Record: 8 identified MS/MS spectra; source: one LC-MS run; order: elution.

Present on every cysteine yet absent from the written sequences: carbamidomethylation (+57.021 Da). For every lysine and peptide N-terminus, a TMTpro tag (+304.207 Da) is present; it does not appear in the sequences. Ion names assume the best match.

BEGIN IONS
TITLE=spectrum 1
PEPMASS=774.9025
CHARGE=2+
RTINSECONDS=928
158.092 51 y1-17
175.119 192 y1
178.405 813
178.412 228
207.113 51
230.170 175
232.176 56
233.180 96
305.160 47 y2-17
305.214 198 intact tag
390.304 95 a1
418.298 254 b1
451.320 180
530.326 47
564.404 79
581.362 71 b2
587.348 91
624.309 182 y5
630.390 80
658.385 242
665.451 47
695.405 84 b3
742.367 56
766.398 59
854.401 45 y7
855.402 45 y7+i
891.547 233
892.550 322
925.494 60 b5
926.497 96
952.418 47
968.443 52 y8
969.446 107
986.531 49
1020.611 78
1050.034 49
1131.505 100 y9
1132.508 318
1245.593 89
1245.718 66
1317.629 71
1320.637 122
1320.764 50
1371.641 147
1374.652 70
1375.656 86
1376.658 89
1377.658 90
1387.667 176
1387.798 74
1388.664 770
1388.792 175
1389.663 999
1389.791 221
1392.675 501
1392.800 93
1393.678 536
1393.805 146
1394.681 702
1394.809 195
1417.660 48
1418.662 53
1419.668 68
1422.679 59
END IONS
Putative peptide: LYNTESQSFR 90%
Molecular formula: C62[13C]7H106N16[15N]2O22 | Calculated mass: 1547.7905 Da | Explained intensity: 14% | Observed mass: 1547.790 Da | Order not fixed by the main ion series: T4-E5, S6-F9

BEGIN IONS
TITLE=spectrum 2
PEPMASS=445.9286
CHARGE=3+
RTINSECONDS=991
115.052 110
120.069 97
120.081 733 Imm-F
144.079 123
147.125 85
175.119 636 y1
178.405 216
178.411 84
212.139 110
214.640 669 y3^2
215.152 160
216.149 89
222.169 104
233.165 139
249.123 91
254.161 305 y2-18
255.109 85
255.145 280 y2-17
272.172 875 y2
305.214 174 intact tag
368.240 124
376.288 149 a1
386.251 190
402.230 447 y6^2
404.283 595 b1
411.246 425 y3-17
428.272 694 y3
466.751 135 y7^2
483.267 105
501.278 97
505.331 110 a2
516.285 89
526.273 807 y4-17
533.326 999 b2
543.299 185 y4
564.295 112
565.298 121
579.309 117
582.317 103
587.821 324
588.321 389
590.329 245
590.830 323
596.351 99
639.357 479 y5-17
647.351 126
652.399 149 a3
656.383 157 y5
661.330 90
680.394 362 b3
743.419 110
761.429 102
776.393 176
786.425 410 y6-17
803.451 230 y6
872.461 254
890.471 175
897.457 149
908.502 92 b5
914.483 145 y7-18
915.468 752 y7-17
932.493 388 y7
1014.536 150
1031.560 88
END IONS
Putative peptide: VEFIDRPR 99%
Molecular formula: C54[13C]7H99N15[15N]2O16 | Calculated mass: 1334.7631 Da | Explained intensity: 68% | Observed mass: 1334.764 Da | Order not fixed by the main ion series: none

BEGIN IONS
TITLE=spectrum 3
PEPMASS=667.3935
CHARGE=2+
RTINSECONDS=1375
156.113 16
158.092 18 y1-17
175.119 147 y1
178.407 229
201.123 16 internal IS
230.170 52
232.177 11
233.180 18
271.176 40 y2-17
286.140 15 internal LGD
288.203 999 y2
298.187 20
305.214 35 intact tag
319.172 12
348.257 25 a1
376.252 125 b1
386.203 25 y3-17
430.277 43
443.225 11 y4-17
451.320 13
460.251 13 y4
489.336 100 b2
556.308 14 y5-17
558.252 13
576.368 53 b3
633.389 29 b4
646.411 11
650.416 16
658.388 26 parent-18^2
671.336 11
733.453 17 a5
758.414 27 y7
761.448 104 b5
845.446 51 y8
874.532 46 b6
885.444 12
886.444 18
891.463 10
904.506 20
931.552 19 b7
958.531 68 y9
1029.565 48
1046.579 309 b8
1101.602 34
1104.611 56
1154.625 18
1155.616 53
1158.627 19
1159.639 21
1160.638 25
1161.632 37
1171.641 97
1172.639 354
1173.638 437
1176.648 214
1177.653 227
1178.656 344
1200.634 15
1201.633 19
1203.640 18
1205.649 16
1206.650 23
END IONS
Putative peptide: AISGQLGDIR 99%
Molecular formula: C51[13C]7H101N15[15N]2O18 | Calculated mass: 1332.7686 Da | Explained intensity: 47% | Observed mass: 1332.772 Da | Order not fixed by the main ion series: none

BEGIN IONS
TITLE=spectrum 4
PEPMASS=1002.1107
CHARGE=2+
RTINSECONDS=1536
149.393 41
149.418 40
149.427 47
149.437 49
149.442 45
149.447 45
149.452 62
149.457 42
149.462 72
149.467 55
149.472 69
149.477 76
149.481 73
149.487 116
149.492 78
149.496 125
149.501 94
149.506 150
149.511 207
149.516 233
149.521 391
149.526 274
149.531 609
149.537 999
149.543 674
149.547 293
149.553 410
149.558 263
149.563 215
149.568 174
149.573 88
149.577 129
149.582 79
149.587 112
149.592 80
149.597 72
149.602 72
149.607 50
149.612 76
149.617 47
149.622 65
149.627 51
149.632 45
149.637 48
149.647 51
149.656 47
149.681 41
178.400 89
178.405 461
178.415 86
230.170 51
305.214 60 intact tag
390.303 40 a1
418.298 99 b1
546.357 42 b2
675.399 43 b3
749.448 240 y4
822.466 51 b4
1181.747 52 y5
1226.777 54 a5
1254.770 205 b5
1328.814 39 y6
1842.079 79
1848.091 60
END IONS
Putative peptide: IQEFKPSNK 90%
Molecular formula: C73[13C]21H154N16[15N]6O24 | Calculated mass: 2002.2033 Da | Explained intensity: 10% | Observed mass: 2002.207 Da | Order not fixed by the main ion series: P6-K9

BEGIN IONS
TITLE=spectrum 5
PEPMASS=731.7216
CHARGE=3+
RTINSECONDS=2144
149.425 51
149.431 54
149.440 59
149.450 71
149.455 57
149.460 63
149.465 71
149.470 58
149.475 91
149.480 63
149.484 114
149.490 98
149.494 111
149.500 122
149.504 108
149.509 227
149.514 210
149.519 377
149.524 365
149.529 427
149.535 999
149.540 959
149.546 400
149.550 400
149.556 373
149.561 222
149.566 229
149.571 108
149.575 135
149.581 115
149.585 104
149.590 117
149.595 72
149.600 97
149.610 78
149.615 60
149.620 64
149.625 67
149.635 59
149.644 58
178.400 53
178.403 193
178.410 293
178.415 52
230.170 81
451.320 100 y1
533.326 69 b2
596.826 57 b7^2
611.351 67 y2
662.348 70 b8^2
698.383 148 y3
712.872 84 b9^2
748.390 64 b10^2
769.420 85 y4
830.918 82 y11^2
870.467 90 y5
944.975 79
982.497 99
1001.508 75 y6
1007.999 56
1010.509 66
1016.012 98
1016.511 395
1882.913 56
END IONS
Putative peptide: LDRPCFVMTASCK 90%
Molecular formula: C82[13C]14H159N21[15N]4O26S3 | Calculated mass: 2192.1401 Da | Explained intensity: 10% | Observed mass: 2192.143 Da | Order not fixed by the main ion series: L1-D2, R3-V7

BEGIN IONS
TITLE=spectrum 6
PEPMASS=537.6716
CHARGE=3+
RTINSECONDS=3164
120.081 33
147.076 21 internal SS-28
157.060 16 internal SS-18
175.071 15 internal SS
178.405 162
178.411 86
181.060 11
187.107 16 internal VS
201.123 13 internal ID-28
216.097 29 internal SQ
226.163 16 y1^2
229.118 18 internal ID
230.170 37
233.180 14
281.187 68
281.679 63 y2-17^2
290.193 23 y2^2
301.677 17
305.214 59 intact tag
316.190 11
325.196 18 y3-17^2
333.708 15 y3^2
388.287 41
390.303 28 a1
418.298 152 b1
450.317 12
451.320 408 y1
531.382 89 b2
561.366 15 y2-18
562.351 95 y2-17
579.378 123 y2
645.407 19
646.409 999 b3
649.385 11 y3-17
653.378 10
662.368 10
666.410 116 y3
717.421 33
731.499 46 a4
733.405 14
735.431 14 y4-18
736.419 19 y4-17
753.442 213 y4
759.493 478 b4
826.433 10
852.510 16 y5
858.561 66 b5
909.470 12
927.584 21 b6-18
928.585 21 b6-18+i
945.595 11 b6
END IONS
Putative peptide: LIDIVSSQK 99%
Molecular formula: C60[13C]14H129N13[15N]4O21 | Calculated mass: 1609.9900 Da | Explained intensity: 84% | Observed mass: 1609.993 Da | Order not fixed by the main ion series: none

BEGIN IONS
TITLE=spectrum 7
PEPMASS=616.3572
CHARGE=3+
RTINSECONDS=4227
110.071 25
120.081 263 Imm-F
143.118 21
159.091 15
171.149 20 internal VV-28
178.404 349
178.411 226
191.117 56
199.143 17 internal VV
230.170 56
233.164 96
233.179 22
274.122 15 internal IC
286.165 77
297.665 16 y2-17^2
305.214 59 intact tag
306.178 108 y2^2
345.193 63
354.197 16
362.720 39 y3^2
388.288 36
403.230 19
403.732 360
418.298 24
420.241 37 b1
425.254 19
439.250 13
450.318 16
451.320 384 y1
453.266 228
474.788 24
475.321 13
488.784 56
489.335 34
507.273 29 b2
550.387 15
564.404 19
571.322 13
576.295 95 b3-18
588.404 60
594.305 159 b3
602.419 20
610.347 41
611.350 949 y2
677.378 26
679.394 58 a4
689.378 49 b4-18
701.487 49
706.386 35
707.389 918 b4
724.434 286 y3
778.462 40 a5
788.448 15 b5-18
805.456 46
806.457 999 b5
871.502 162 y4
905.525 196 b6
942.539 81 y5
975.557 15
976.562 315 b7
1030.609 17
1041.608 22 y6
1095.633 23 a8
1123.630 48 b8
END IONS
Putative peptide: DSSLVVAFICK 99%
Molecular formula: C71[13C]14H141N15[15N]4O23S | Calculated mass: 1846.0520 Da | Explained intensity: 71% | Observed mass: 1846.050 Da | Order not fixed by the main ion series: none

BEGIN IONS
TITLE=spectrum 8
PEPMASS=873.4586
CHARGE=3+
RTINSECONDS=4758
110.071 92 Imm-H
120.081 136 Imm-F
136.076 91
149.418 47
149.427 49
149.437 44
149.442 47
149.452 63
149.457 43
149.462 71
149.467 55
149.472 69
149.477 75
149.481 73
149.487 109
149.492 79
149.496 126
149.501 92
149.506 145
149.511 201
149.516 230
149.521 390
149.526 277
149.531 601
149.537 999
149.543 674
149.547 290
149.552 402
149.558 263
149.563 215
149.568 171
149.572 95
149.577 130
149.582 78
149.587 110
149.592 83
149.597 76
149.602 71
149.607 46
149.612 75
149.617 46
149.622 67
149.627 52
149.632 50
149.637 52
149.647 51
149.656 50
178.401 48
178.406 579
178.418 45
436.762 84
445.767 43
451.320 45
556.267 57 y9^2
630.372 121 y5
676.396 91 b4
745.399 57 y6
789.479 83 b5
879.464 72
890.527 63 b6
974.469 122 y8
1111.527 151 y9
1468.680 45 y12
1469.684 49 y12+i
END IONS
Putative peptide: VNGTITFIDEIHNDDGVWLR 90%
Molecular formula: C111[13C]7H181N29[15N]2O36 | Calculated mass: 2617.3461 Da | Explained intensity: 12% | Observed mass: 2617.354 Da | Order not fixed by the main ion series: V1-T4, F7-I8, D9-I11, N13-D14, G16-R20

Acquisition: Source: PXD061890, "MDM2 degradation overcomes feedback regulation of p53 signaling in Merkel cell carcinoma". The analysed material came from Homo sapiens. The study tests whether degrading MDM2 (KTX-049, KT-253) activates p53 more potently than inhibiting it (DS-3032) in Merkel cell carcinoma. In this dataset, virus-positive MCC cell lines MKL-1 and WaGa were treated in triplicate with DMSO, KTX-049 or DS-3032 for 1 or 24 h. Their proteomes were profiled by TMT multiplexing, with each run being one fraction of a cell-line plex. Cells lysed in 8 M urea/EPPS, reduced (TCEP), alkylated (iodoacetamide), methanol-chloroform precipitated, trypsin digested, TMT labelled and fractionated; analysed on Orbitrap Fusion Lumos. Digestion of the proteins employed trypsin. Acquisition: HCD on Orbitrap Fusion Lumos.